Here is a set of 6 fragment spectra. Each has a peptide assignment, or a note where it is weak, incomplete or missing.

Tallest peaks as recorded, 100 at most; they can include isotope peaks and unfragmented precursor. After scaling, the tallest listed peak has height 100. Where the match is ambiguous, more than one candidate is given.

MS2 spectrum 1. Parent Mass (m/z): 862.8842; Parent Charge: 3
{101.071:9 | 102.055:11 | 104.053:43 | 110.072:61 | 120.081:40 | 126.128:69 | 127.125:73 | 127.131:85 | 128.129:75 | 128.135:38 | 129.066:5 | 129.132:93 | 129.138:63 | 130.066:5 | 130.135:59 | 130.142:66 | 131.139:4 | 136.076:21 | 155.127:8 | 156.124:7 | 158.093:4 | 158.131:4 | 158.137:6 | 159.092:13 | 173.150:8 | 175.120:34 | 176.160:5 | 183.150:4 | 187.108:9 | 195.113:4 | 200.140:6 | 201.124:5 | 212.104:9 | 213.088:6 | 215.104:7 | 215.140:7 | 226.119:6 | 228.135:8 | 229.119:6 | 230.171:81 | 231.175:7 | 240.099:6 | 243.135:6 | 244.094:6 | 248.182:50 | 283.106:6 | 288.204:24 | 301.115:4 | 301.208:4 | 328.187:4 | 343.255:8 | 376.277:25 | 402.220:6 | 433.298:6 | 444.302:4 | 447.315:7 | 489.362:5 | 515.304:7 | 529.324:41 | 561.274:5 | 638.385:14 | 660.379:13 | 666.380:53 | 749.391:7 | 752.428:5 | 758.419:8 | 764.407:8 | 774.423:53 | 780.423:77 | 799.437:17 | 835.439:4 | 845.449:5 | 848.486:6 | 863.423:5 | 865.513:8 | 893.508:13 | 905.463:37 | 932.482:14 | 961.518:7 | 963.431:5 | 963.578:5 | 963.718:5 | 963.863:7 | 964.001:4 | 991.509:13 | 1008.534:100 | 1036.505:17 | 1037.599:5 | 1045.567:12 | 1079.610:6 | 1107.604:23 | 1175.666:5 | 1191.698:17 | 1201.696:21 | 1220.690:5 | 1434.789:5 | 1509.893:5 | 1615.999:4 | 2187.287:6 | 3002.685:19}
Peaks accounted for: none
Hits: unknown
Precursor neutral mass: 2585.631 Da

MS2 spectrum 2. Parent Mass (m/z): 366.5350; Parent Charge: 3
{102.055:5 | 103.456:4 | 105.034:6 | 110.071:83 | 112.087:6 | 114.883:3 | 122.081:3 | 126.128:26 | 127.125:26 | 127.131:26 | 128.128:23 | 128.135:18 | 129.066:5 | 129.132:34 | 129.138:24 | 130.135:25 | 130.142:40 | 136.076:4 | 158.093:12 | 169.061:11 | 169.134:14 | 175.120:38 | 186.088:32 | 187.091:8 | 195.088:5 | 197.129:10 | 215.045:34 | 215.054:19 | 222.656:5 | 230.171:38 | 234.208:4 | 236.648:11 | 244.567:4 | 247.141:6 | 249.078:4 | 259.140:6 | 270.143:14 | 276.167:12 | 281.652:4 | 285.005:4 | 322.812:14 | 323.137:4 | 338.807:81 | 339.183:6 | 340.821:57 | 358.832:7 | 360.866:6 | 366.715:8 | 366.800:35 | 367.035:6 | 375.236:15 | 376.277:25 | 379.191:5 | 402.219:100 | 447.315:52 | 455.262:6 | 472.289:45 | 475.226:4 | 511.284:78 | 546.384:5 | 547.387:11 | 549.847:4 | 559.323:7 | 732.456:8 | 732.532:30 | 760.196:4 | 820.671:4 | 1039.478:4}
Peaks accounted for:
m/z 175.120: y1 +R
m/z 276.167: y2 +T
m/z 375.236: y3 +V
m/z 472.289: y4 +P
m/z 236.648: y4^2
m/z 559.323: y5 +S
m/z 402.219: b2 +[TMT6plex]-GD
m/z 270.143: b3^2 +H
m/z 158.093: y1-NH3
m/z 259.140: y2-NH3
m/z 455.262: y4-NH3
m/z 511.284: a3
m/z 169.134: internal PV-CO
m/z 197.129: internal PV
m/z 110.071: H immonium
m/z 112.087: R-NH3 immonium
m/z 230.171: cleaved tag
m/z 126.128: tag reporter
m/z 127.125: tag reporter
m/z 127.131: tag reporter
m/z 128.128: tag reporter
m/z 128.135: tag reporter
m/z 129.132: tag reporter
m/z 129.138: tag reporter
m/z 130.135: tag reporter
m/z 130.142: tag reporter
Hits: {"[TMT6plex]-GDHSPVTR": "probable"}
PTMs: a TMT 6/10/11-plex tag on the N-terminus | Molecular formula: C43[13C]4H77N14[15N]O15 | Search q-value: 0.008 | Protein: Protein unc-45 homolog A (UNC45A, Q9H3U1) | Species: Homo sapiens | Precursor neutral mass: 1096.583 Da

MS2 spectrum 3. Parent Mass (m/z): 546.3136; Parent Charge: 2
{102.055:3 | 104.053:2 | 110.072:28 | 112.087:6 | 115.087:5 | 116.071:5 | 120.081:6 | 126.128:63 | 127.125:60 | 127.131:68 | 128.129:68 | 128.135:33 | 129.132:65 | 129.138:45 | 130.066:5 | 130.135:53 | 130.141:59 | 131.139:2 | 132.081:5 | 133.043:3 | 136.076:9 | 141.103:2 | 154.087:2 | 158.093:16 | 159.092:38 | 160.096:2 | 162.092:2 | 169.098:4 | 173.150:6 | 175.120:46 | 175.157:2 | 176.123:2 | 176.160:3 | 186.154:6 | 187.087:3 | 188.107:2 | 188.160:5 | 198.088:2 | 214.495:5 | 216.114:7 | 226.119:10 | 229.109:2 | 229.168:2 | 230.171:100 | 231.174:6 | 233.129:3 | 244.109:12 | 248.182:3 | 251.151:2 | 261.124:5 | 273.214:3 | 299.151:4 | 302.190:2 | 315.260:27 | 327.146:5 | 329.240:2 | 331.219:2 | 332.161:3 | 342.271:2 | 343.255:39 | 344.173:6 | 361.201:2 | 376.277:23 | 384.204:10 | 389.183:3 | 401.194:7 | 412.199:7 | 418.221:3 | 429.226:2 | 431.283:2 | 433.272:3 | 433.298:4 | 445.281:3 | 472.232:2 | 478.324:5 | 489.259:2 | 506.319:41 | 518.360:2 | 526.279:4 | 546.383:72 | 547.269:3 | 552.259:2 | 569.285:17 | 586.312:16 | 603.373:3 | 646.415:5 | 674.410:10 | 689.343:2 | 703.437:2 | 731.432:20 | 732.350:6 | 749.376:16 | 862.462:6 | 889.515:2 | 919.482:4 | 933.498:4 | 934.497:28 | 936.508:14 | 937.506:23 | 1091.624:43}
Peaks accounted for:
m/z 175.120: y1 +R
m/z 361.201: y2 +W
m/z 418.221: y3 +G
m/z 489.259: y4 +A
m/z 586.312: y5 +P
m/z 749.376: y6 +Y
m/z 343.255: b1 +[TMT6plex]-I
m/z 506.319: b2 +Y
m/z 603.373: b3 +P
m/z 674.410: b4 +A
m/z 731.432: b5 +G
m/z 158.093: y1-NH3
m/z 344.173: y2-NH3
m/z 401.194: y3-NH3
m/z 472.232: y4-NH3
m/z 569.285: y5-NH3
m/z 732.350: y6-NH3
m/z 315.260: a1
m/z 478.324: a2
m/z 646.415: a4
m/z 703.437: a5
m/z 1091.624: precursor
m/z 141.103: internal PA-CO
m/z 169.098: internal PA
m/z 216.114: internal GW-CO
m/z 226.119: internal PAG
m/z 233.129: internal YP-CO
m/z 244.109: internal GW
m/z 261.124: internal YP
m/z 332.161: internal YPA
m/z 389.183: internal YPAG
m/z 412.199: internal PAGW
m/z 112.087: R-NH3 immonium
m/z 136.076: Y immonium
m/z 159.092: W immonium
m/z 230.171: cleaved tag
m/z 126.128: tag reporter
m/z 127.125: tag reporter
m/z 127.131: tag reporter
m/z 128.129: tag reporter
m/z 128.135: tag reporter
m/z 129.132: tag reporter
m/z 129.138: tag reporter
m/z 130.135: tag reporter
m/z 130.141: tag reporter
m/z 131.139: tag reporter
m/z 160.096: W immonium+i
m/z 176.123: y1+i
m/z 231.174: cleaved tag+i
Hits: {"[TMT6plex]-IYPAGWR": "probable"}
PTMs: a TMT 6/10/11-plex tag on the N-terminus | Molecular formula: C50[13C]4H79N12[15N]O11 | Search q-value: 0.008 | Protein: 1-phosphatidylinositol 4,5-bisphosphate phosphodiesterase delta-1 (PLCD1, P51178) | Species: Homo sapiens | Precursor neutral mass: 1090.613 Da

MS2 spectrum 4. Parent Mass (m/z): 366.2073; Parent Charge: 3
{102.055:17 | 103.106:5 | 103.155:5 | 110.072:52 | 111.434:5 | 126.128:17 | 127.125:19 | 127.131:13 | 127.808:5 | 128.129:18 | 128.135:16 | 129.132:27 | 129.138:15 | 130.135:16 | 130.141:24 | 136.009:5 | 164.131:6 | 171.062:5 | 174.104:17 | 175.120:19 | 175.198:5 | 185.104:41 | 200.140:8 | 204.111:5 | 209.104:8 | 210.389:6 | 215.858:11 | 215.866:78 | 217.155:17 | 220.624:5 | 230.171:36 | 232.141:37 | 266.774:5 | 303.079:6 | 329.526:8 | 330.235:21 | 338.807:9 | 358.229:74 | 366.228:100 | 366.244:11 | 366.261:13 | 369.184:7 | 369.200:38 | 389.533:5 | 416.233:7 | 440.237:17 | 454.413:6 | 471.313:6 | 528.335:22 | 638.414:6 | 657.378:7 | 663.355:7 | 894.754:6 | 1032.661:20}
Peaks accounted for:
m/z 175.120: y1 +R
m/z 232.141: y2 +G
m/z 369.200: y3 +H
m/z 185.104: y3^2
m/z 440.237: y4 +A
m/z 220.624: y4^2
m/z 358.229: b1 +[TMT6plex]-Q
m/z 471.313: b2 +L
m/z 528.335: b3 +G
m/z 657.378: b4 +E
m/z 330.235: a1
m/z 209.104: internal AH
m/z 102.055: E immonium
m/z 110.072: H immonium
m/z 230.171: cleaved tag
m/z 126.128: tag reporter
m/z 127.125: tag reporter
m/z 127.131: tag reporter
m/z 128.129: tag reporter
m/z 128.135: tag reporter
m/z 129.132: tag reporter
m/z 129.138: tag reporter
m/z 130.135: tag reporter
m/z 130.141: tag reporter
Hits: {"[TMT6plex]-QLGEAHGR": "probable"}
PTMs: a TMT 6/10/11-plex tag on the N-terminus | Molecular formula: C43[13C]4H78N15[15N]O14 | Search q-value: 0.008 | Protein: Early endosome antigen 1 (EEA1, Q15075) | Species: Homo sapiens | Precursor neutral mass: 1095.600 Da

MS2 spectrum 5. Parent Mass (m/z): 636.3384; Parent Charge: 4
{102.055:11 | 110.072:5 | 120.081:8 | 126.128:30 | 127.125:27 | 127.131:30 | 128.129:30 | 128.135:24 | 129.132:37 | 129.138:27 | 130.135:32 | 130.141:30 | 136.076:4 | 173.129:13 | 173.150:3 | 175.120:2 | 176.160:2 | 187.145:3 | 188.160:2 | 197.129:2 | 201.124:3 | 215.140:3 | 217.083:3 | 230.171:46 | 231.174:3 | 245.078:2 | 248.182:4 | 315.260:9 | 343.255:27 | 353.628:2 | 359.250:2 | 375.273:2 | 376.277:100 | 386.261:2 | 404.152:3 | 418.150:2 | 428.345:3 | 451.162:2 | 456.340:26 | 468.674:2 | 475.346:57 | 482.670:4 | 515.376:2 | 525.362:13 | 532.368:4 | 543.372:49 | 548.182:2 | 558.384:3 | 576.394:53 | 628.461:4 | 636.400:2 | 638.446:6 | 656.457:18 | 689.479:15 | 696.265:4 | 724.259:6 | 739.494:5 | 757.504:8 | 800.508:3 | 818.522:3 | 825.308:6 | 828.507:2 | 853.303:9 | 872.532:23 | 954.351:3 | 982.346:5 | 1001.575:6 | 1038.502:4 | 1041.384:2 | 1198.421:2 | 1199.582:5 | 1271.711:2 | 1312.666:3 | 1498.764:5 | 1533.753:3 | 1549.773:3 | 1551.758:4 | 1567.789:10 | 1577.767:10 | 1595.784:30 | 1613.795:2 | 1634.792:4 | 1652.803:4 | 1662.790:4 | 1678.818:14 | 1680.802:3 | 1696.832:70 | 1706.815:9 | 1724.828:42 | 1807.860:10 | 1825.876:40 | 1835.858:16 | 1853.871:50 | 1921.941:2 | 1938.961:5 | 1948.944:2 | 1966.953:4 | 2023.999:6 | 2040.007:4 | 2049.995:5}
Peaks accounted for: none
Hits: not identified
Precursor neutral mass: 2541.324 Da

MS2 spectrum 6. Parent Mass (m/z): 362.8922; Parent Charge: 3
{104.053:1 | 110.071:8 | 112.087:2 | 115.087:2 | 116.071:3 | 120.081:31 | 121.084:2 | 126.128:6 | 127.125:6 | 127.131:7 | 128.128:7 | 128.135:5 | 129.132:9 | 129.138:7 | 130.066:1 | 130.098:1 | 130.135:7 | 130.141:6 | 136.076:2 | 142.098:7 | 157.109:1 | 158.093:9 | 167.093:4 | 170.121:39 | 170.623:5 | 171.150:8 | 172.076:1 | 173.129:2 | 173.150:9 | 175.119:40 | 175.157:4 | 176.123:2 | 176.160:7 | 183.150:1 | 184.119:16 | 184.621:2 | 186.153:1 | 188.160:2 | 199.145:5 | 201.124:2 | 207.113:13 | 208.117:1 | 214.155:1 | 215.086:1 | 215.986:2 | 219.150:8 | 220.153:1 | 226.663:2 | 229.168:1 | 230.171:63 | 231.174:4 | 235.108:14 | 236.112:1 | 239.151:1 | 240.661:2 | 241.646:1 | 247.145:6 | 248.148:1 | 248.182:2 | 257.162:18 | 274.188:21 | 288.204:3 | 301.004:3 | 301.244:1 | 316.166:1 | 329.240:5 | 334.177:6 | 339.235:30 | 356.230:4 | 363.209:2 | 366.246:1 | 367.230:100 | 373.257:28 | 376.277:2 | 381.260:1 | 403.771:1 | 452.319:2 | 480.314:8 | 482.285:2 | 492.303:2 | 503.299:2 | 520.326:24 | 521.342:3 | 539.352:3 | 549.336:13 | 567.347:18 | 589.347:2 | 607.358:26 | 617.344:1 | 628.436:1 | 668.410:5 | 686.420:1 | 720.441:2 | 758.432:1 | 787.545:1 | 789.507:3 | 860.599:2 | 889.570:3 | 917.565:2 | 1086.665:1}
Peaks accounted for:
m/z 175.119: y1 +R
m/z 274.188: y2 +V
m/z 373.257: y3 +V
m/z 520.326: y4 +F
m/z 607.358: y5 +S
m/z 720.441: y6 +L
m/z 367.230: b1 +[TMT6plex]-H
m/z 184.119: b1^2
m/z 480.314: b2 +L
m/z 240.661: b2^2
m/z 567.347: b3 +S
m/z 157.109: y1-H2O
m/z 158.093: y1-NH3
m/z 257.162: y2-NH3
m/z 356.230: y3-NH3
m/z 503.299: y4-NH3
m/z 589.347: y5-H2O
m/z 549.336: b3-H2O
m/z 339.235: a1
m/z 452.319: a2
m/z 539.352: a3
m/z 1086.665: precursor
m/z 171.150: internal VV-CO
m/z 173.129: internal LS-CO
m/z 199.145: internal VV
m/z 201.124: internal LS
m/z 207.113: internal SF-CO
m/z 219.150: internal FV-CO
m/z 235.108: internal SF
m/z 247.145: internal FV
m/z 316.166: internal SFV-H2O
m/z 334.177: internal SFV
m/z 110.071: H immonium
m/z 112.087: R-NH3 immonium
m/z 120.081: F immonium
m/z 230.171: cleaved tag
m/z 126.128: tag reporter
m/z 127.125: tag reporter
m/z 127.131: tag reporter
m/z 128.128: tag reporter
m/z 128.135: tag reporter
m/z 129.132: tag reporter
m/z 129.138: tag reporter
m/z 130.135: tag reporter
m/z 130.141: tag reporter
m/z 121.084: F immonium+i
m/z 176.123: y1+i
m/z 184.621: b1^2+i
m/z 208.117: internal SF-CO+i
m/z 220.153: internal FV-CO+i
m/z 231.174: cleaved tag+i
m/z 236.112: internal SF+i
m/z 248.148: internal FV+i
Hits: {"[TMT6plex]-HLSFVVR": "probable"}
PTMs: a TMT 6/10/11-plex tag on the N-terminus | Molecular formula: C48[13C]4H84N13[15N]O11 | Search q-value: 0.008 | Protein: Ubiquitin carboxyl-terminal hydrolase 9X (USP9X, Q93008) | Species: Homo sapiens | Precursor neutral mass: 1085.655 Da

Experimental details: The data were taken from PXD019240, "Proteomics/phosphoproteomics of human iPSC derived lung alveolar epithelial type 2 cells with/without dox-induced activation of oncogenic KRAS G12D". Sample species: Homo sapiens. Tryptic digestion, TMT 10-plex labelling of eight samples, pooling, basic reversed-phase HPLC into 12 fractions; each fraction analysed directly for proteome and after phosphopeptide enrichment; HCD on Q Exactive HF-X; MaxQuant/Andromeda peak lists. The digesting enzyme was trypsin. Run on Q Exactive HF-X. Charge deconvolution was applied to those fragments whose charge was readable.